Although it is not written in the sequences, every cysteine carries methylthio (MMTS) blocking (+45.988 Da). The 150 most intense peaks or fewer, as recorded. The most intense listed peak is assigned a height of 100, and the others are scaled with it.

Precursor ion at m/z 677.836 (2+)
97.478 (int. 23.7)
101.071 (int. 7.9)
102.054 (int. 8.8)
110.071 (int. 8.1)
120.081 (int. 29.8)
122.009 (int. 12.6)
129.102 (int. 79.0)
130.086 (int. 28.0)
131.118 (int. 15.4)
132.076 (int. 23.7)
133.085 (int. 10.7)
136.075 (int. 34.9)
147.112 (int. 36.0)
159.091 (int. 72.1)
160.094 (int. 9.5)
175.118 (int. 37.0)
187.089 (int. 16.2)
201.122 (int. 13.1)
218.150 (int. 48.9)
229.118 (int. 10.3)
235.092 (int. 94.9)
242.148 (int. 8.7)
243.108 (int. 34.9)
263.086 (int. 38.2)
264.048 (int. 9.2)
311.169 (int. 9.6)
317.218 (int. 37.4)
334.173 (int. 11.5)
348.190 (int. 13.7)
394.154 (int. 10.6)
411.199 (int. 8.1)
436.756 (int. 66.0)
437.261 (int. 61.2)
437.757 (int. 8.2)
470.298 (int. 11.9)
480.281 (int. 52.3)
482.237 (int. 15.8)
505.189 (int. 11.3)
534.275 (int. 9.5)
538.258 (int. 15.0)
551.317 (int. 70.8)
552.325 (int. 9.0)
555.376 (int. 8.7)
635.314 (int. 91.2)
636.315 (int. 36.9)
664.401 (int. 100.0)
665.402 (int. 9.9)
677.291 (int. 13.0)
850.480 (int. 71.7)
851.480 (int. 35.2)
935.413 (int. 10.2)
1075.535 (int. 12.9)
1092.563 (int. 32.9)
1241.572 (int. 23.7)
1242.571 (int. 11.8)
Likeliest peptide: ICNQWLAYVAK (near certain, 99%)
Mods: only the fixed ones
Formula: C62H95N15O15S2
Calculated mass: 1353.6573 Da
Intensity explained: 61%
Protein match: Pescadillo homolog (NOP7, P53261)
Organism: Saccharomyces cerevisiae
Precursor neutral mass: 1353.657 Da
Assignments: y6 664.401, a2 235.092, y1-H2O 129.102, Imm-W 159.091, y7 850.480, y5 551.317, y4 480.281, y2 218.150, b2 263.086, y3 317.218, y1 147.112, y7 13C 851.480, int(NQ) 243.108, Imm-Y 136.075, y1-NH3 130.086, y10 1241.572, int(LAY) 348.190, y2-NH3 201.122, y10 13C 1242.571, int(AYV) 334.173, b4 505.189, y6 13C 665.402, Imm-W 13C 160.094, int(CN) 264.048, y5 13C 552.325, Imm-Q 101.071

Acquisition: Organism(s): Saccharomyces cerevisiae. Recorded for this sample: material: whole cell lysate, affinity pulldown eluate; medium: YPD; time: mid-exponential phase. Protease for the digest: trypsin. The mass spectrometer used for acquisition was Q Exactive.